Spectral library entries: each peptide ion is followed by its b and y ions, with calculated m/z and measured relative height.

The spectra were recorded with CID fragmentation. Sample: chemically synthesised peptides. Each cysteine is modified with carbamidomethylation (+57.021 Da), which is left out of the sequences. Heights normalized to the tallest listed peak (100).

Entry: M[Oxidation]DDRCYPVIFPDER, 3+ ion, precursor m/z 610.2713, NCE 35
1166.4969;11 <b9>
1053.4128;25 <b8>
972.5149;21 <y8>
875.4622;11 <y7>
857.2916;39 <b6>
841.3856;4 <y13++>
776.3937;93 <y6>
763.3262;11 <b12++>
694.2283;4 <b5>
663.3097;100 <y5>
657.2863;82 <b10++>
583.7521;79 <b9++>
527.2101;89 <b8++>
516.2413;93 <y4>
486.7611;86 <y8++>
477.6758;32 <b7++>
429.1495;14 <b6++>
388.7005;11 <y6++>
332.1585;14 <y5++>
304.1616;18 <y2>
258.6243;7 <y4++>

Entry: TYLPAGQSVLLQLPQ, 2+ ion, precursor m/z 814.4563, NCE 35
1481.8362;6 <b14>
1384.7834;90 <b13>
1271.6995;51 <b12>
1250.7103;25 <y12>
1143.6409;36 <b11>
1082.6205;16 <y10>
1030.5568;44 <b10>
1025.5990;4 <y9>
917.4727;84 <b9>
897.5404;35 <y8>
731.3723;32 <b7>
711.4399;100 <y6>
603.3137;4 <b6>
598.3559;36 <y5>
546.2922;7 <b5>
485.2718;27 <y4>
378.2024;3 <b3>
357.2133;43 <y3>
244.1292;50 <y2>

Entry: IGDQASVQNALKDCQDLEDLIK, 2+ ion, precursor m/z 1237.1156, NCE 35
1988.9957;17 <y17>
1985.9233;25 <b18>
1901.9637;15 <y16>
1856.8807;11 <b17>
1802.8953;24 <y15>
1743.7966;79 <b16>
1674.8367;55 <y14>
1628.7697;18 <b15>
1560.7938;45 <y13>
1500.7111;14 <b14>
1489.7567;66 <y12>
1376.6726;86 <y11>
1340.6804;68 <b13>
1248.5776;61 <y10>
1225.6536;9 <b12>
1180.5736;15 <y21++>
1164.0629;8 <b21++>
1152.0629;36 <y20++>
1133.5507;100 <y9>
1107.5208;24 <b20++>
1097.5586;31 <b11>
1094.5493;97 <y19++>
1050.9788;29 <b19++>
1030.5200;26 <y18++>
995.0015;33 <y17++>
993.4653;6 <b18++>
984.4745;29 <b10>
973.5201;11 <y8>
951.4855;11 <y16++>
928.9440;6 <b17++>
913.4374;13 <b9>
901.9513;3 <y15++>
872.4020;9 <b16++>
845.4615;20 <y7>
837.9220;6 <y14++>
814.8885;5 <b15++>
799.3945;10 <b8>
780.9005;2 <y13++>
750.8592;3 <b14++>
745.3820;2 <y12++>
730.4345;67 <y6>
688.8400;2 <y11++>
671.3359;11 <b7>
670.8439;6 <b13++>
617.3505;17 <y5>
613.3304;3 <b12++>
572.2675;3 <b6>
488.3079;22 <y4>
485.2354;5 <b5>
414.1983;5 <b4>
373.2809;13 <y3>

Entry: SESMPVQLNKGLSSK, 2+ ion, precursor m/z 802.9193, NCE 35
1458.7257;2 <b14>
1388.7566;3 <y13>
1371.6937;4 <b13>
1301.7246;2 <y12>
1284.6616;13 <b12>
1171.5776;35 <b11>
1170.6841;99 <y11>
1114.5562;2 <b10>
1073.6313;8 <y10>
986.4612;1 <b9>
974.5629;20 <y9>
872.4182;2 <b8>
846.5043;22 <y8>
759.3342;5 <b7>
733.4203;20 <y7>
694.8820;57 <y13++>
686.3505;6 <b13++>
651.3659;21 <y12++>
642.8345;3 <b12++>
631.2756;2 <b6>
619.3774;7 <y6>
585.8457;100 <y11++>
537.3193;2 <y10++>
491.2824;10 <y5>
487.7851;3 <y9++>
435.1544;2 <b4>
434.2609;2 <y4>
321.1768;6 <y3>
304.1139;13 <b3>
234.1448;1 <y2>

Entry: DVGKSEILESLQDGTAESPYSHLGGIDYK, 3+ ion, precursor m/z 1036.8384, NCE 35
1859.8868;6 <b18>
1809.8290;2 <y17>
1772.8549;9 <b17>
1694.8020;9 <y16>
1643.8123;4 <b16>
1637.7805;2 <y15>
1572.7751;3 <b15>
1536.7329;8 <y14>
1497.2406;3 <y28++>
1481.7013;13 <b28++>
1471.7275;3 <b14>
1465.6958;12 <y13>
1447.7063;19 <y27++>
1419.1957;3 <y26++>
1414.7061;17 <b13>
1400.1696;100 <b27++>
1355.1482;76 <y25++>
1342.6561;23 <b26++>
1336.6532;26 <y12>
1311.6321;26 <y24++>
1299.6791;8 <b12>
1286.1141;9 <b25++>
1257.6034;11 <b24++>
1249.6212;36 <y11>
1247.1108;38 <y23++>
1229.0927;14 <b23++>
1190.5688;51 <y22++>
1172.5507;21 <b22++>
1171.6205;10 <b11>
1152.5684;6 <y10>
1134.0267;30 <y21++>
1104.0211;2 <b21++>
1069.5055;15 <y20++>
1060.5051;8 <b20++>
1058.5364;6 <b10>
1025.9895;24 <y19++>
989.5051;21 <y9>
978.9734;5 <b19++>
971.5044;25 <b9>
969.4474;13 <y18++>
930.4471;4 <b18++>
905.4182;11 <y17++>
902.4730;24 <y8>
847.9047;63 <y16++>
842.4618;19 <b8>
822.4098;4 <b16++>
819.3939;10 <y15++>
786.8912;10 <b15++>
768.8701;6 <y14++>
765.4141;15 <y7>
736.3674;6 <b14++>
733.3515;5 <y13++>
729.3777;16 <b7>
707.8566;5 <b13++>
668.8303;17 <y12++>
652.3301;20 <y6>
650.3432;5 <b12++>
625.3142;17 <y11++>
616.2937;6 <b6>
595.3086;8 <y5>
586.3139;5 <b11++>
538.2871;3 <y4>
529.7719;3 <b10++>
495.2562;5 <y9++>
487.2511;6 <b5>
486.2558;3 <b9++>
451.7402;2 <y8++>
425.2031;11 <y3>
400.2191;5 <b4>
383.2107;1 <y7++>
365.1925;1 <b7++>
310.1761;17 <y2>
298.1579;2 <y5++>